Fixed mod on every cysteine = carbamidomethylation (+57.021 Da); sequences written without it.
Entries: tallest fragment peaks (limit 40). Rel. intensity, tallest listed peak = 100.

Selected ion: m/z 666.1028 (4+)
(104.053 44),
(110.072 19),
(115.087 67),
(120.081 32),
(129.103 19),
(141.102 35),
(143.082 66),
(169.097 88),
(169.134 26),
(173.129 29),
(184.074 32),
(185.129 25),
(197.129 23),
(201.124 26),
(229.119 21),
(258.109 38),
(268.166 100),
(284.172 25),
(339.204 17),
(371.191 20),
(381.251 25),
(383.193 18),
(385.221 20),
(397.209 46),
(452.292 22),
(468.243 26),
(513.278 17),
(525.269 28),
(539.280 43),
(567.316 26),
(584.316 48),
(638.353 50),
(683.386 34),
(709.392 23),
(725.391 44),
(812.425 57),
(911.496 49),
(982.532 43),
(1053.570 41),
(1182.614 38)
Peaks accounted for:
284.172 → y2
385.221 → y3
513.278 → y4
584.316 → y5
683.386 → y6
812.425 → y7
911.496 → y8
982.532 → y9
1053.570 → y10
1182.614 → y11
725.391 → y14^2
143.082 → b2
258.109 → b3
525.269 → b6
638.353 → b7
709.392 → b8
129.103 → y1-H2O
115.087 → a2
141.102 → int(PA-CO)
169.097 → int(PA)
169.134 → int(PV-CO)
173.129 → int(SI-CO)
185.129 → int(AL)
197.129 → int(PV)
201.124 → int(SI)
229.119 → int(VE)
268.166 → int(PVA)
371.191 → int(AVEA)
381.251 → int(PVAL)
383.193 → int(ADPV)
397.209 → int(PAVE)
468.243 → int(PAVEA)
539.280 → int(PAVEAA)
104.053 → imm. M
110.072 → imm. H
Call: AADPVALATSIAMPAVEAAVEVAQTHK (prob. 0.99)
Elemental formula: C116H193N31O38S
Precursor mass error: -0.8 ppm
Matched intensity: 91%
Bond coverage: 16 of 26
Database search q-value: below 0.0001
Taxon: Neurospora crassa
Observed mass: 2660.382 Da
Residues whose order the peaks leave open: P4-A6, T9-M13, P14-V16, H26-K27

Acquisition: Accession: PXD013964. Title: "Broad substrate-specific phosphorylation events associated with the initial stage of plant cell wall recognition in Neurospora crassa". Sample source (organism): Neurospora crassa. Sample details: strain: FGSC 2489; genotype: wild type; medium: Vogel's salts, pre-grown on 2% sucrose; treatment: D-galacturonic acid + L-rhamnose; dose: 1 mM each; time: 2 minute. Digestion protease: trypsin. Acquired on Q Exactive.